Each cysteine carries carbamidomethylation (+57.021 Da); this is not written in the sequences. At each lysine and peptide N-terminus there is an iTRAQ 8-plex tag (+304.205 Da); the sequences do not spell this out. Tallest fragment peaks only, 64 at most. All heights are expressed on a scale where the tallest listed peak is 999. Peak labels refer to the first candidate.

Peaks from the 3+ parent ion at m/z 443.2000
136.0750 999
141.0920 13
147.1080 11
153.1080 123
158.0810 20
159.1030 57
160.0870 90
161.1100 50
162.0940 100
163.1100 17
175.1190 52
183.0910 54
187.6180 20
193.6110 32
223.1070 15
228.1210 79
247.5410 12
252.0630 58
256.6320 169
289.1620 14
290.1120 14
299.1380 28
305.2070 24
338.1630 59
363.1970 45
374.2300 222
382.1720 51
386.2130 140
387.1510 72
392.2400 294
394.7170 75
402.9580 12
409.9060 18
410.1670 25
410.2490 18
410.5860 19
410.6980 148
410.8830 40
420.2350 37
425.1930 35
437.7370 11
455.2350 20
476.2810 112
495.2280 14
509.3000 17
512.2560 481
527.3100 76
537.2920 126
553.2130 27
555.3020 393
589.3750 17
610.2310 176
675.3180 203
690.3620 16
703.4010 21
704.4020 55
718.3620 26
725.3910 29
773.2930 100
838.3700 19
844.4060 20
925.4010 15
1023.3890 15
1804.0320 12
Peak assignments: 175.1190 is y1 +R, 289.1620 is y2 +N, 386.2130 is y3 +P, 193.6110 is y3++, 553.2130 is y4 +S[Phospho], 610.2310 is y5 +G, 773.2930 is y6 +Y, 387.1510 is y6++, 392.2400 is b1 +S, 555.3020 is b2 +Y, 718.3620 is b3 +Y, 455.2350 is y4-H3PO4, 228.1210 is y4-H3PO4++, 512.2560 is y5-H3PO4, 256.6320 is y5-H3PO4++, 675.3180 is y6-H3PO4, 338.1630 is y6-H3PO4++, 838.3700 is y7-H3PO4, 537.2920 is b2-H2O, 844.4060 is b5-H3PO4, 527.3100 is a2, 136.0750 is immonium Y
Plausible peptides:
1) SYYGS[Phospho]PNR, 90%
Chemical formula: C48[13C]7H83N15[15N]O20P; Calculated monoisotopic mass: 1326.5912 Da; Error: -9.8 ppm; Protein match: Peptidyl-prolyl cis-trans isomerase (PTTT1_LOCUS47835, A0A8J9SVX7); Species: Phaeodactylum tricornutum; Neutral mass: 1326.578 Da; Residues whose order the peaks leave open: none

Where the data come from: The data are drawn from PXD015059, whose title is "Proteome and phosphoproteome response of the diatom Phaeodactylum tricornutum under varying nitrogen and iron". The specimen is from Phaeodactylum tricornutum. Experimental condition: material: cells. Cleavage enzyme: trypsin. The mass spectrometer used for acquisition was LTQ Orbitrap Velos.